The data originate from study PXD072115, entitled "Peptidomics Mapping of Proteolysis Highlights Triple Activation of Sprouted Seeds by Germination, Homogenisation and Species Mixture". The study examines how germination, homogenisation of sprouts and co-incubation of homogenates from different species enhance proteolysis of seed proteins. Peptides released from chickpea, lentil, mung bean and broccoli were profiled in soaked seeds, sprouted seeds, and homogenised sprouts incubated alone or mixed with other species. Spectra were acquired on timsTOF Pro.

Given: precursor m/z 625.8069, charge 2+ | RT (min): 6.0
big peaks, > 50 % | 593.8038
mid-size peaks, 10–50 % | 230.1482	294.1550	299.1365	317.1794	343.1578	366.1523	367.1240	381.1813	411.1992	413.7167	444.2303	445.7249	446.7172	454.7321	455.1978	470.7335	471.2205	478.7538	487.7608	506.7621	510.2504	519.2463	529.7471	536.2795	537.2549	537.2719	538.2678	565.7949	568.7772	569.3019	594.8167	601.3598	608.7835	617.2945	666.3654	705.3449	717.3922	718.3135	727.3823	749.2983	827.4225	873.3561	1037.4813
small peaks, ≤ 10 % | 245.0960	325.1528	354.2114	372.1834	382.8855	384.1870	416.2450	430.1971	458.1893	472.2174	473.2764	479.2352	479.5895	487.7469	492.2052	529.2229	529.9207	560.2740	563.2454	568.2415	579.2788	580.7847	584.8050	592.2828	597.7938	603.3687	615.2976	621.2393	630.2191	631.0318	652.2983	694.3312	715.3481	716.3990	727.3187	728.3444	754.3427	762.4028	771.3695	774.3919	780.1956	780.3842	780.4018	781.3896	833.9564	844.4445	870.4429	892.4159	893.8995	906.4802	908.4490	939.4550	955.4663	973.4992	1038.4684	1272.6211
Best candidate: GGVEQDKGVSM(ox)K (99%)
Modifications: oxidation on M11 | Chemical formula: C50H87N15O20S | Precursor mass error: +1.6 ppm | Source protein: LIM domain-containing protein A-like isoform X1 (LOC101511316, A0A1S2Z626) | Residues: 782-793 | Species: Cicer arietinum | Neutral mass: 1249.599 Da | Peptide ends: one end was not made by the enzyme
Fragment annotation: 381.1813 [y3], 537.2719 [y5], 780.3842 [y7], 908.4490 [y8], 454.7321 [y8^2+], 1037.4813 [y9], 519.2463 [y9^2+], 568.7772 [y10^2+], 343.1578 [b4], 471.2205 [b5], 771.3695 [b8], 870.4429 [b9], 479.2352 [b10^2+], 230.1482 [y2-CH4SO], 317.1794 [y3-CH4SO], 445.7249 [y8-H2O^2+], 973.4992 [y9-CH4SO], 510.2504 [y9-H2O^2+], 560.2740 [y10-NH3^2+], 325.1528 [b4-H2O], 568.2415 [b6-H2O], 754.3427 [b8-NH3], 939.4550 [b10-H2O], 593.8038 [precursor-CH4SO^2+], 617.2945 [precursor-NH3^2+]